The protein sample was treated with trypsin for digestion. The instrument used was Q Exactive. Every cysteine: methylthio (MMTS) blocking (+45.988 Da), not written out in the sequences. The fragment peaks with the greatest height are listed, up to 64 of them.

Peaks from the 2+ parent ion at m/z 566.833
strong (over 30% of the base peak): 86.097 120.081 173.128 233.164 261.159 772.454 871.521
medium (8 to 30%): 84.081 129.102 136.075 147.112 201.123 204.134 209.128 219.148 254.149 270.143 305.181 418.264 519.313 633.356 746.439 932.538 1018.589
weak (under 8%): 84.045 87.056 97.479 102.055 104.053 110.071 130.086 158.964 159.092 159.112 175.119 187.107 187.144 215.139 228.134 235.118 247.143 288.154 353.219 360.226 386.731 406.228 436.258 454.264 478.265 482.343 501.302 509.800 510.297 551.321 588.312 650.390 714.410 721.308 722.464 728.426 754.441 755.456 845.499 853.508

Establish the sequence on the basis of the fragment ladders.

Since the precursor at m/z 566.833 has charge 2+, its neutral mass is 1131.651 Da.

y series read C-terminus first; origin at water plus a proton (19.018):
y1 147.112: +128.094 = K
y3 305.181: +158.069 = a mass that would fit A + S, or G + T
y4 406.228: +101.047 = T
y5 519.313: +113.085 = L/I
y6 633.356: +114.043 = N
y7 746.439: +113.083 = L/I
y8 845.499: +99.060 = V
y9 932.538: +87.039 = S
The whole peptide (MH+) lies 200.12 above the last y ion, matching a mass that would fit L/I + S, or T + V

b-ion ladder, read starting at the N-terminus, from a single proton (1.007):
b2 201.123: +200.116 = a mass that would fit L/I + S, or T + V
b3 288.154: +87.031 = S

Reading, N- to C-terminus: [gap 200.116]SVLNLT[gap 158.069]K (unresolved stretches are given as masses). I and L are not distinguished.

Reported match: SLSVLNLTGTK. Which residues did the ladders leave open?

200.116: SL, 200.116 by calculation
158.069: GT, 158.069 by calculation
The whole peptide comes to 1131.650 Da, against 1131.651 measured.

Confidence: 0.98
Interpreted peaks: 84.081 -> imm(K-NH3); 86.097 -> imm(L/I); 87.056 -> imm(N); 129.102 -> y1-H2O; 130.086 -> y1-NH3; 147.112 -> y1; 159.112 -> internal-SV-CO; 173.128 -> a2; 187.107 -> internal-SV; 187.144 -> internal-LT-CO; 201.123 -> b2; 215.139 -> internal-LT; 228.134 -> internal-LN; 270.143 -> b3-H2O; 288.154 -> b3; 305.181 -> y3; 406.228 -> y4; 501.302 -> y5-H2O; 519.313 -> y5; 633.356 -> y6; 728.426 -> y7-H2O; 746.439 -> y7; 845.499 -> y8; 932.538 -> y9